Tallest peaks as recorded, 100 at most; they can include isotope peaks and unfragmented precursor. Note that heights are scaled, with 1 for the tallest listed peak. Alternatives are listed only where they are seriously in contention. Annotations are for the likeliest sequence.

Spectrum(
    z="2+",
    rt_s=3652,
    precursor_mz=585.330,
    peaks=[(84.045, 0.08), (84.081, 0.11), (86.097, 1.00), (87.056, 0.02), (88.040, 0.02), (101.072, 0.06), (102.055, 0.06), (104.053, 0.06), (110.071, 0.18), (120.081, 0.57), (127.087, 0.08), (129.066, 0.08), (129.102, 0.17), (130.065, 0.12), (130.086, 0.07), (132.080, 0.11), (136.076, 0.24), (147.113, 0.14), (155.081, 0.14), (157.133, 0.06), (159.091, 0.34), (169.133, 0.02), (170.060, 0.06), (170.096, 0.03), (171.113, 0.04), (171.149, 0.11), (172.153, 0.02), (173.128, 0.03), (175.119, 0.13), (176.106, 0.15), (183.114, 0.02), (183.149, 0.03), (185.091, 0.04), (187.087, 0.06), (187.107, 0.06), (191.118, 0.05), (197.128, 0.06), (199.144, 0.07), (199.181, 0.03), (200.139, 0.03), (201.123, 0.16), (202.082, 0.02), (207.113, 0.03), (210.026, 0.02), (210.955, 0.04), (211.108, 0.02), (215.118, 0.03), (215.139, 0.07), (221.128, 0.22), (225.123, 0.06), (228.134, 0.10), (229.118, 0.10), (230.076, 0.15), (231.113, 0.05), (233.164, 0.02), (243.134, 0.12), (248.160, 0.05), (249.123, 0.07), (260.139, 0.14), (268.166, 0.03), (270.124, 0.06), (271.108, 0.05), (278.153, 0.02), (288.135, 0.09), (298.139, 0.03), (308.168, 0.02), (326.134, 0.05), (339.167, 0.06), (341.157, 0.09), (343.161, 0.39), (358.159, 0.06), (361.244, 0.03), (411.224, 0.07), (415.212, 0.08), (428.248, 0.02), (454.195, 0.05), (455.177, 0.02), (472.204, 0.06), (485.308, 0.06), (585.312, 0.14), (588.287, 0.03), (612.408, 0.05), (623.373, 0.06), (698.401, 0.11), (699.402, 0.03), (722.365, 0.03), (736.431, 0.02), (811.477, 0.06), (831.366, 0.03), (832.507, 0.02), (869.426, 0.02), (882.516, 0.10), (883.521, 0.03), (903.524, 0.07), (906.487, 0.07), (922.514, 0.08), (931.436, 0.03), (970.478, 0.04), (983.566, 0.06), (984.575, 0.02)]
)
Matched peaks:
y1 +K	147.113
y2 +M	278.153
y3 +H	415.212
y6 +LGL	698.401
y7 +I	811.477
y8 +A	882.516
y9 +T	983.566
b2 +WT	288.135
y1-H2O	129.102
y1-NH3	130.086
b2-H2O	270.124
b3-H2O	341.157
a2	260.139
imm. K-NH3	84.081
imm. L/I	86.097
imm. M	104.053
imm. H	110.071
imm. W	159.091
y6 M+1	699.402
y8 M+1	883.521
y9 M+1	984.575
Putative peptide: WTAILGLHMK
Confidence in the match: very strong, 99%
PTMs: none
Chemical formula: C55H88N14O12S
Bonds covered: 7 of 9
Residues the ladder does not order: L5-L7

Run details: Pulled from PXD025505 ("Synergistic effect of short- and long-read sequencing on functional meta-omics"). The sample: organism: human gut metagenome; material: feces; clinical group: healthy; extract: protein fraction from sequential DNA/RNA/protein extraction, in-gel tryptic digest. Peptides were generated by digestion with trypsin. What were the spectra measured on? Q Exactive HF.